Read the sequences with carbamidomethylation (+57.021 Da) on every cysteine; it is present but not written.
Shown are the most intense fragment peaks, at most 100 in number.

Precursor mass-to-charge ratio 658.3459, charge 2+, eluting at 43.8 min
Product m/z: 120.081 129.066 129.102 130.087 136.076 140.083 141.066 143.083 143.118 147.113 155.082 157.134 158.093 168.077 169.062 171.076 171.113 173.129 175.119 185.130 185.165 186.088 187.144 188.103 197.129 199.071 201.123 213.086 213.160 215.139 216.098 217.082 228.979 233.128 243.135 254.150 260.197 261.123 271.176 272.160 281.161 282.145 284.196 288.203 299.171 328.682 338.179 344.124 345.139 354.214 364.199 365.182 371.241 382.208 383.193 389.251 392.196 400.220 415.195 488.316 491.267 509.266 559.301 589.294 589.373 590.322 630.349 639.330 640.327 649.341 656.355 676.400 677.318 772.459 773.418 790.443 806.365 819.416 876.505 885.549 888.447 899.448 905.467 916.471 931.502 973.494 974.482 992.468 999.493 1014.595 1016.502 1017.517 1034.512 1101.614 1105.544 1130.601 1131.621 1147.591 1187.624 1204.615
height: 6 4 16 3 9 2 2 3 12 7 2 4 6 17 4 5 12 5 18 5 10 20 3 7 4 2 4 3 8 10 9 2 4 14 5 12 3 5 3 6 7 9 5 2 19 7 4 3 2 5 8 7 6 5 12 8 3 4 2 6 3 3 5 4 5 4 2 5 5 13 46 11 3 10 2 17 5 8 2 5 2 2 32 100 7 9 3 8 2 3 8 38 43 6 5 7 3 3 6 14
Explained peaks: 175.119 [y1], 371.241 [y3], 559.301 [y5], 656.355 [y6], 328.682 [y6++], 819.416 [y7], 916.471 [y8], 1017.517 [y9], 509.266 [y9++], 1130.601 [y10], 1187.624 [y11], 186.088 [b2], 299.171 [b3], 400.220 [b4], 354.214 [y3-NH3], 639.330 [y6-NH3], 899.448 [y8-NH3], 168.077 [b2-H2O], 169.062 [b2-NH3], 281.161 [b3-H2O], 282.145 [b3-NH3], 382.208 [b4-H2O], 383.193 [b4-NH3], 158.093 [a2], 271.176 [a3], 649.341 [p-H2O++], 143.118 [GI-CO internal], 155.082 [PG internal], 171.113 [GI internal], 187.144 [IT-CO internal], 197.129 [PV internal], 215.139 [IT internal], 233.128 [PY-CO internal], 254.150 [GIT-H2O internal], 261.123 [PY internal], 272.160 [GIT internal], 415.195 [PYPG internal], 136.076 [Y immonium]
Likeliest peptide: QGITPYPGMPVR
Confidence: 99%
Calculated monoisotopic mass: 1314.6754 Da; Precursor mass error: +1.4 ppm; Explained intensity: 54%; Cleavages seen: 9 of 11; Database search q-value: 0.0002; Measured neutral mass: 1314.677 Da; Order not fixed by the main ion series: G8-M9, P10-V11

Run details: The sample: organism: Metallosphaera javensis; material: whole cells; treatment: none (host monoculture). The proteins had been digested by trypsin. Instrument: Orbitrap Exploris 480, HCD.